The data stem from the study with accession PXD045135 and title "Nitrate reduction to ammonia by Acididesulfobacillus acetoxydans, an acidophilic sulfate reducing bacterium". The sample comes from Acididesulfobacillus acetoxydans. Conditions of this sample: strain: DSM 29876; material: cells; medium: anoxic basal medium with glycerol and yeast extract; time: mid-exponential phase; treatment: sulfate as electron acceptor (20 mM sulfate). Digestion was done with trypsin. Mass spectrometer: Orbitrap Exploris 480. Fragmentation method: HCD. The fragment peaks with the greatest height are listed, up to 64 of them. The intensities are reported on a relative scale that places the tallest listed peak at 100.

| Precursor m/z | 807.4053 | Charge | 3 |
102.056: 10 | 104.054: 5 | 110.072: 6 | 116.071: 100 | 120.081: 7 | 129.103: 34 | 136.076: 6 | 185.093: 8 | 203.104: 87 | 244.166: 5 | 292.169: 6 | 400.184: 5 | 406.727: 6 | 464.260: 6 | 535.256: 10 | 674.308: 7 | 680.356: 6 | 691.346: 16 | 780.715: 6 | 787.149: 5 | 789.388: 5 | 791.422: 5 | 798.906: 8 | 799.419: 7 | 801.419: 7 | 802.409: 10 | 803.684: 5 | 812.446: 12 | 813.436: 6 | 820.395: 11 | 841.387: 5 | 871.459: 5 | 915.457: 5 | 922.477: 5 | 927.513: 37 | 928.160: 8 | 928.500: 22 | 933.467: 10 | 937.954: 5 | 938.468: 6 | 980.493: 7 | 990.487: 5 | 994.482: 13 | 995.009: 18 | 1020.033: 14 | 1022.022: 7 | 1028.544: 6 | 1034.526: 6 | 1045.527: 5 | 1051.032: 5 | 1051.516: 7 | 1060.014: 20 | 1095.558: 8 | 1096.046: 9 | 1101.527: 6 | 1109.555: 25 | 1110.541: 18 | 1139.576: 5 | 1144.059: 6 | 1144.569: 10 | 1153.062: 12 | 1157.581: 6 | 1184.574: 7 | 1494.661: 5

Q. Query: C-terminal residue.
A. Proline, symbol P.

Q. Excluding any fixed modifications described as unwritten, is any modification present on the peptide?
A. No, there is none to report.

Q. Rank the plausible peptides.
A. YKQDGVELTGGDETPQRLMVSP [near certain]

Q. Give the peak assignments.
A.
  102.056 Imm-E
  104.054 Imm-M
  116.071 y1
  136.076 Imm-Y
  185.093 y2-18
  203.104 y2
  292.169 b2
  400.184 QDGV internal
  406.727 y7-18^2
  464.260 y8^2
  535.256 b4
  674.308 b6-17
  691.346 b6
  812.446 y7-18
  813.436 y7-17
  820.395 b7
  915.457 b8-18
  927.513 y8
  933.467 b8
  937.954 b17^2
  994.482 b18^2
  1028.544 y9
  1034.526 b9
  1051.516 b19-17^2
  1060.014 b19^2
  1109.555 b20^2
  1139.576 y10-18
  1144.059 b21-18^2
  1144.569 b21-17^2
  1153.062 b21^2
  1157.581 y10

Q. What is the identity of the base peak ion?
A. The peak at m/z 116.071 comes from y1, that is, the last residue (P), charge 1+.

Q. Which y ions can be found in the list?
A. y1, y2, y8, y9 and y10.

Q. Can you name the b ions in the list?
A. b2, b4, b6, b7, b8, b9, b17, b18, b19, b20 and b21.